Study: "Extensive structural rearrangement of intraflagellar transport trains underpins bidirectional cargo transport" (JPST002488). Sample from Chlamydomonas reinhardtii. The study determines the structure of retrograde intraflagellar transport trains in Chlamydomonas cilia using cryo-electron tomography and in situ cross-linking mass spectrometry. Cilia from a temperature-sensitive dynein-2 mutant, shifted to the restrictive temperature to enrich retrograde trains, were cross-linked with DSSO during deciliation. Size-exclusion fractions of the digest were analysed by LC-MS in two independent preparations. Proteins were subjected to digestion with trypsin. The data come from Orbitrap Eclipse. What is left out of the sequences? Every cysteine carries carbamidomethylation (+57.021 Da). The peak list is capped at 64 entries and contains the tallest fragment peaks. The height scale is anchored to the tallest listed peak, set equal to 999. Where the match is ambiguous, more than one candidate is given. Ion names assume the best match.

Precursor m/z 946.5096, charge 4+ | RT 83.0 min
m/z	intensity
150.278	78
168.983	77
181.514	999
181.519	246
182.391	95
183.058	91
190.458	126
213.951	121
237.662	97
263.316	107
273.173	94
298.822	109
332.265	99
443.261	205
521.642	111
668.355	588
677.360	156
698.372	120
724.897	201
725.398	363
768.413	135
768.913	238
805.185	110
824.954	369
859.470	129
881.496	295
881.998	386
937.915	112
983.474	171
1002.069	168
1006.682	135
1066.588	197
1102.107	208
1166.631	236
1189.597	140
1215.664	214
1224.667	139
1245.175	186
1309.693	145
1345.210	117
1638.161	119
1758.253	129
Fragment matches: 443.261 y5, 668.355 y13^2, 724.897 y14^2, 768.413 y15^2, 824.954 y16^2, 881.496 y17^2, 1002.069 y19^2, 1066.588 y20^2, 1102.107 y21^2, 1166.631 b12, 1224.667 b24^2, 1215.664 b24-H2O^2, 768.913 y15^2 isotope, 881.998 y17^2 isotope
Top hit: AKGLPSALEEVAEGVEAELQLLSLPRPENPTTPAAGK
ID confidence: fairly high, 90%
Other candidates: none
Modified residues: none | Formula: C166H276N44O56 | Monoisotopic mass: 3782.0102 Da | Precursor error: -0.2 ppm | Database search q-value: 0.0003 | Protein match: Uncharacterized protein (CHLRE_13g562250v5, A0A2K3CZ11) | Residues: 333-369 | Taxon: Chlamydomonas reinhardtii | Precursor neutral mass: 3782.009 Da | Stretches of unproven order: A1-A12, E13-E16, L19-Q20, P25-T32, P33-K37